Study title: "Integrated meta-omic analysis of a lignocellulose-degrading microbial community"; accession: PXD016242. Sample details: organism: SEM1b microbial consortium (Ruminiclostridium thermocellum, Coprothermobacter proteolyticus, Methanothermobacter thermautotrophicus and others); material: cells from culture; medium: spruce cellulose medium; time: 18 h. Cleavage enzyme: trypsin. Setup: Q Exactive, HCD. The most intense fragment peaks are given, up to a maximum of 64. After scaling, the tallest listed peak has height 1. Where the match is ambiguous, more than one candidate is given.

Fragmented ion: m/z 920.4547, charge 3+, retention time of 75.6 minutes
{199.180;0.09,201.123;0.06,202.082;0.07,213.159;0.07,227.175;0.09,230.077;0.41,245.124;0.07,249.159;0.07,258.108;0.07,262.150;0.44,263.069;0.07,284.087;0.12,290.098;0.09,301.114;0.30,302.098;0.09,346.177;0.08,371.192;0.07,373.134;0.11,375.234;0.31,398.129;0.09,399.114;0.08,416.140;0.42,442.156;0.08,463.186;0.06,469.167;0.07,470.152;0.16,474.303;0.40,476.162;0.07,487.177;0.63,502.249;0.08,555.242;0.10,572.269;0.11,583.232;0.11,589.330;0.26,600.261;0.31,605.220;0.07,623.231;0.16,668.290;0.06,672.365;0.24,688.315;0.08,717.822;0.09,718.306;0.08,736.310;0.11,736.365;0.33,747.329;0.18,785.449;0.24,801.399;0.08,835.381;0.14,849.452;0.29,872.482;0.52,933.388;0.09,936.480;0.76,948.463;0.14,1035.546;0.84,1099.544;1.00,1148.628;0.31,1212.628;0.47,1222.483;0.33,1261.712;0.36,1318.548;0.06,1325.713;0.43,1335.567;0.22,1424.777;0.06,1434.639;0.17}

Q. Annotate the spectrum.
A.
- y2 +SR, 262.150
- y3 +L, 375.234
- y4 +V, 474.303
- y5 +D, 589.330
- y6 +M[Oxidation], 736.365
- y7 +L, 849.452
- y8 +S, 936.480
- y9 +Y, 1099.544
- y10 +L, 1212.628
- y11 +L, 1325.713
- y12 +V, 1424.777
- b2 +ND, 230.077
- b3 +A, 301.114
- b4 +D, 416.140
- b5 +A, 487.177
- b6 +I, 600.261
- b7 +F, 747.329
- b9 +GE, 933.388
- b12 +SSD, 1222.483
- b13 +L, 1335.567
- b14 +V, 1434.639
- y2-NH3, 245.124
- y6-CH4SO, 672.365
- y7-CH4SO, 785.449
- y8-CH4SO, 872.482
- y9-CH4SO, 1035.546
- y10-CH4SO, 1148.628
- y11-CH4SO, 1261.712
- b3-NH3, 284.087
- b4-H2O, 398.129
- b4-NH3, 399.114
- b5-H2O, 469.167
- b5-NH3, 470.152
- b6-NH3, 583.232
- b13-NH3, 1318.548
- a2, 202.082
- a6, 572.269
- internal LL-CO, 199.180
- internal SL, 201.123
- internal LV, 213.159
- internal LL, 227.175
- internal ADA, 258.108
- internal M[Oxidation]D, 263.069
- internal SSD, 290.098
- internal DAD, 302.098
- internal ADAI, 371.192
- internal DADA, 373.134
- internal SLM[Oxidation]D, 463.186

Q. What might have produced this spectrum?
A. {"NDADAIFGESSDLVLLYSLM[Oxidation]DVLSR": "almost certain"}

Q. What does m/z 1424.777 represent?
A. The peak at m/z 1424.777 belongs to y12, i.e. the last 12 residues (VLLYSLMDVLSR), charge 1+.